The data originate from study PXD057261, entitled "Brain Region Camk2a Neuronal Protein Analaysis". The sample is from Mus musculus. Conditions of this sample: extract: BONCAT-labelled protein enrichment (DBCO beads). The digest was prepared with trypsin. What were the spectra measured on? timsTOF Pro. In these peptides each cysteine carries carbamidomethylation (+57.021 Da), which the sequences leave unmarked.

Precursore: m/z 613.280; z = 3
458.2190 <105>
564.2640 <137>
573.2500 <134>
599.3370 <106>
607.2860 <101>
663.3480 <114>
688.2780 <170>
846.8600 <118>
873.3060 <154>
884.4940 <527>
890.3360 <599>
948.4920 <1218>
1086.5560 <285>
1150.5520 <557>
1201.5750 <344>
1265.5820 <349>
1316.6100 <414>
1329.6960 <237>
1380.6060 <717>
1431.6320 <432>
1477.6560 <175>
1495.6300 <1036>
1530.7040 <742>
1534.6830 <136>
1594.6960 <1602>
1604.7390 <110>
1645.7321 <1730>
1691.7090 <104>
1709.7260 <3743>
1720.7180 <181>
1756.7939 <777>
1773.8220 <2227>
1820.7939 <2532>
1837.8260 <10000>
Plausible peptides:
* KDVDDDSDERVLM(+15.99)ER, 0.99
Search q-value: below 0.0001
Source protein: ATP-binding cassette sub-family F member 1 (Abcf1, Q6P542)
Protein positions: 84-98
Observed mass: 1836.818 Da
Order taken from the database: S7-D8, E9-R10, V11-R15
Peaks accounted for: 458.2190: b4, 573.2500: b5, 663.3480: y5, 688.2780: b6, 846.8600: y14-NH3++, 873.3060: b8-NH3, 884.4940: y7-CH4SO, 890.3360: b8, 948.4920: y7, 1086.5560: y9-CH4SO, 1150.5520: y9, 1201.5750: y10-CH4SO, 1265.5820: y10, 1316.6100: y11-CH4SO, 1380.6060: y11, 1431.6320: y12-CH4SO, 1495.6300: y12, 1530.7040: y13-CH4SO, 1594.6960: y13, 1645.7321: y14-CH4SO, 1691.7090: y14-H2O, 1709.7260: y14, 1837.8260: prec